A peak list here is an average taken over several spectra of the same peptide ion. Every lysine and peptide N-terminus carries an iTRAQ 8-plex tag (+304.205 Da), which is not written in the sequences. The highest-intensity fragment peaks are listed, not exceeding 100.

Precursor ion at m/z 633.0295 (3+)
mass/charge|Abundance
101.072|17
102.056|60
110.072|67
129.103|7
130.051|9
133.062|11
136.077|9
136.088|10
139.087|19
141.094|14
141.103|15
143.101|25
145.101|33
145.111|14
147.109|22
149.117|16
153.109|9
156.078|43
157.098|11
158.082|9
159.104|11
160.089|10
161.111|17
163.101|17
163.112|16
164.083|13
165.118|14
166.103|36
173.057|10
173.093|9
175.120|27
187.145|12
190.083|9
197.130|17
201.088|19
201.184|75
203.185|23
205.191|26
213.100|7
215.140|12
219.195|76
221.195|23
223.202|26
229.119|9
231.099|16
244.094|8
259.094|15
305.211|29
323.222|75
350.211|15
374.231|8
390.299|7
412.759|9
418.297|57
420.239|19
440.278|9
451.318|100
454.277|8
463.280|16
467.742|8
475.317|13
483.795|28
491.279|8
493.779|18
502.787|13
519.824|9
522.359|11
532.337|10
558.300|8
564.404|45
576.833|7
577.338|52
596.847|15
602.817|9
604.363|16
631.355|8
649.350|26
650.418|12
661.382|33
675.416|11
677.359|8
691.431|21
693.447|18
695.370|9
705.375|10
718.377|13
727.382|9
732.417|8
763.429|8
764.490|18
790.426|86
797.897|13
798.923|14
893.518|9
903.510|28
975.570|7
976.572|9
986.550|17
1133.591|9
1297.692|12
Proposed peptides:
1. LGGEELTEAEIK, very strong, 99%
PTMs: only the fixed ones | Molecular formula: C69[13C]14H141N19[15N]2O28 | Theoretical neutral mass: 1896.0665 Da | Protein: Elongation factor G (fusA, P0A6M8) | Position in protein: 238-249 | Order not fixed by the main ion series: none
Labelled peaks: 102.056 Imm-E | 244.094 int GGE | 305.211 intact tag | 374.231 y4-NH3^2 | 390.299 a1 | 418.297 b1 | 451.318 y1 | 475.317 b2 | 532.337 b3 | 564.404 y2 | 661.382 b4 | 693.447 y3 | 764.490 y4 | 790.426 b5 | 893.518 y5 | 903.510 b6 | 976.572 y6-H2O | 986.550 b7-H2O | 1133.591 b8

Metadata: Organism: Escherichia coli. Precursor fragmentation: HCD.